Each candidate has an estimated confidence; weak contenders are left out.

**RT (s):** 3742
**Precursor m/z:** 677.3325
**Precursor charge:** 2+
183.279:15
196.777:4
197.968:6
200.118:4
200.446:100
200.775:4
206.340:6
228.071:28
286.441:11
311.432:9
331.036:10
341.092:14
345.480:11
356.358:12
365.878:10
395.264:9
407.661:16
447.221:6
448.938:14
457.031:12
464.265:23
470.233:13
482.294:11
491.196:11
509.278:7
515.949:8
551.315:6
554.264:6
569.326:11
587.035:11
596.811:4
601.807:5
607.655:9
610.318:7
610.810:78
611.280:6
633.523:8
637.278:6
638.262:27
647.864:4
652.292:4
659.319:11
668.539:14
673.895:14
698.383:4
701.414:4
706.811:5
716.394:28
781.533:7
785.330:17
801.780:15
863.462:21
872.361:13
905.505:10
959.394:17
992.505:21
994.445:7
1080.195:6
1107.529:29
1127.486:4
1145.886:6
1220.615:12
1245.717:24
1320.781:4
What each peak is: b4 395.26, b5 482.29, y4 491.20, b6-H2O 551.32, b6 569.33, y5 638.26, b7-H2O 698.38, b7 716.39, y6 785.33, b8 863.46, y7 872.36, y8 959.39, b9 992.51, b10 1107.53, y10 1127.49, b11 1220.62
Putative IDs:
#1 ILPASSFFEN(+0.98)LN(+0.98) - 0.99
Modified residues: deamidation on N10 and deamidation on N12
Elemental formula: C63H92N12O21
Theoretical neutral mass: 1352.6500 Da
Bonds covered: 9 of 11
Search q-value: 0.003
Precursor neutral mass: 1352.650 Da
Stretches of unproven order: P3-A4

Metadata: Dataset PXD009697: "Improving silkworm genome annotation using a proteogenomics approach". The sample was taken from Bombyx mori. The digesting enzyme was trypsin. The measurements were made on LTQ Orbitrap.